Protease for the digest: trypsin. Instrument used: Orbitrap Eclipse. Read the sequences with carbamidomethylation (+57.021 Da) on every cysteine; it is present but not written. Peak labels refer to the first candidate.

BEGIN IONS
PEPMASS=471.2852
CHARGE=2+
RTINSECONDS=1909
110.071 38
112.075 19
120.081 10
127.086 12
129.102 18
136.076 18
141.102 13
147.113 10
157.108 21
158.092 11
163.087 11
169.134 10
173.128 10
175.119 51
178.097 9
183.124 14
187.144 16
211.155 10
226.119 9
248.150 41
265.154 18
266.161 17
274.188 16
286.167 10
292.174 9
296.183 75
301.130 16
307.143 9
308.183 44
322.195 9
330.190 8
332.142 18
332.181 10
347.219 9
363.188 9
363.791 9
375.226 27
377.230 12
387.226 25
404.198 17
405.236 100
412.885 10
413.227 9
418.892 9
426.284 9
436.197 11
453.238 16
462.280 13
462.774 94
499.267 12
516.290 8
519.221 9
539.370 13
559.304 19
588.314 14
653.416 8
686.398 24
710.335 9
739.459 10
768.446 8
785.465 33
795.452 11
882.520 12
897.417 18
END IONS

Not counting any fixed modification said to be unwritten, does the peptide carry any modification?
No reportable modification.

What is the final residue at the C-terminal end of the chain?
Arginine (R)

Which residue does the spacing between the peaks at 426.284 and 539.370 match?
The two peaks differ by 113.086; this matches leucine or isoleucine (L/I), residue mass 113.084.

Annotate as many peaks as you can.
175.119 y1, 516.290 y5, 308.183 y6++, 686.398 y7, 785.465 y8, 426.284 b4, 539.370 b5, 653.416 b7, 157.108 y1-H2O, 158.092 y1-NH3, 499.267 y5-NH3, 768.446 y8-NH3, 375.226 b8-H2O++, 462.280 parent-H2O++, 462.774 parent-NH3++

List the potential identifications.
{"RVAVLGGNR": "99%"}

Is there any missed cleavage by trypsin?
1, located after R1.

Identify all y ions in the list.
y1, y5, y6, y7 and y8.

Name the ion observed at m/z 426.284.
mz=426.284; ion=b4; description=the first 4 residues (RVAV), charge 1+

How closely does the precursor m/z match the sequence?
The calculated m/z is 471.2856, so the error is -0.8 ppm.